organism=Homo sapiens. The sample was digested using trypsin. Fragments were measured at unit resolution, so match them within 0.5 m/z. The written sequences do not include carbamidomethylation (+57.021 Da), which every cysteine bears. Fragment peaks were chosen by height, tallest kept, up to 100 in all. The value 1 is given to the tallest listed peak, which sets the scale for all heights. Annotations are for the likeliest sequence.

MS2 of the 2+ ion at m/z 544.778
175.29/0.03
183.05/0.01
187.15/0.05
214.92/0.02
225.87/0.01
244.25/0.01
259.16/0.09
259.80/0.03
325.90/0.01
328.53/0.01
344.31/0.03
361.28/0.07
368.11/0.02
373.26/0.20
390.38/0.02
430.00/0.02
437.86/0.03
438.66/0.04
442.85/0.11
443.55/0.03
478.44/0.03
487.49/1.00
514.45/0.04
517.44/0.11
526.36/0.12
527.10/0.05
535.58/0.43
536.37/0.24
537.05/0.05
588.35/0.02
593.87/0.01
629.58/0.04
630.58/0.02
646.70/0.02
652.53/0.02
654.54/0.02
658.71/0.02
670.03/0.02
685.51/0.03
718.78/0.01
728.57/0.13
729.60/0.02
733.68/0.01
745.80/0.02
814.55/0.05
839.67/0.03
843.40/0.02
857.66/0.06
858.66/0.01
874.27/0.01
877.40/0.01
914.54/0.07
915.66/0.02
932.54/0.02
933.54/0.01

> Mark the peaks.
175.29 y1; 187.15 a2; 361.28 y2; 373.26 y5++; 437.86 y6++; 478.44 y7-H2O++; 487.49 y7++; 517.44 y3; 535.58 p-H2O++; 728.57 b6 or y5-NH3; 857.66 y6-NH3; 858.66 y6-NH3 isotope; 914.54 b7; 915.66 b7 isotope

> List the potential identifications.
DVEVERWR
Certainty: confident
Other candidates: none